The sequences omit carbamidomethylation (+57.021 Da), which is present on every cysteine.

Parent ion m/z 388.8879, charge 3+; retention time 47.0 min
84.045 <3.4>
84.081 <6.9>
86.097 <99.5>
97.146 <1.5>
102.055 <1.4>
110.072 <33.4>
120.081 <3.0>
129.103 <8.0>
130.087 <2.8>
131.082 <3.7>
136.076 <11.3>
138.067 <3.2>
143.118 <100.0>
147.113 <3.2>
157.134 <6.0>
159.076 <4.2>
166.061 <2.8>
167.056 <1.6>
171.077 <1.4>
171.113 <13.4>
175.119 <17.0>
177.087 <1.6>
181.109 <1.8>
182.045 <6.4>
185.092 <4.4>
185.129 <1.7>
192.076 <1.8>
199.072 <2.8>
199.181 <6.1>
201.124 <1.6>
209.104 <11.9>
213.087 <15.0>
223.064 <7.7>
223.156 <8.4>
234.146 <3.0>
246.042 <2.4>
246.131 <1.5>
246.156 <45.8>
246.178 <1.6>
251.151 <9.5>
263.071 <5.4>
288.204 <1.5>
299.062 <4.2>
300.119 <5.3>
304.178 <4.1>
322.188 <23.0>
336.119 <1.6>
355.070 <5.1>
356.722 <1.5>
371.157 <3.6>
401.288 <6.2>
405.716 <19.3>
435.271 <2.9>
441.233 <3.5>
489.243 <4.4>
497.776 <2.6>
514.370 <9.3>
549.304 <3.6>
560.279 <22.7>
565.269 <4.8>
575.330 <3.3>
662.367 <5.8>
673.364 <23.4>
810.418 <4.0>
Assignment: GILAHLAQDAR
How sure: 99%
Other possibilities: none
Formula: C50H85N17O15
Monoisotopic mass: 1163.6411 Da
Backbone bonds with an ion: 8 of 10
Protein match: Transcriptional regulator, AsnC family (Pden_2322, A1B4G9)
Protein's organism: Paracoccus denitrificans
Residues whose order the peaks leave open: G1-I2, Q8-D9
Marked peaks:
- 84.045: Q-NH3 immonium
- 86.097: L/I immonium
- 110.072: H immonium
- 143.118: a2
- 157.134: int. LA-CO
- 171.113: b2
- 175.119: y1
- 181.109: int. AH-CO
- 185.129: int. LA
- 209.104: int. AH
- 223.156: int. HL-CO
- 246.156: y2
- 251.151: int. HL
- 322.188: int. LAH
- 405.716: y7(2+)
- 435.271: int. ILAH
- 441.233: y8(2+)
- 489.243: y4
- 497.776: y9(2+)
- 560.279: y5
- 673.364: y6
- 810.418: y7

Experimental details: Sample source (organism): Paracoccus denitrificans PD1222. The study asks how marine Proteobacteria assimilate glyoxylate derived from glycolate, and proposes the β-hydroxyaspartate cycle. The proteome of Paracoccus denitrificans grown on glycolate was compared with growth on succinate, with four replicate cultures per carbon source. Recorded for this sample: strain: PD1222; material: cells; time: mid-exponential phase; extract: SDS lysate, tryptic peptides (SP3). The proteins underwent trypsin digestion. Instrument = Q Exactive.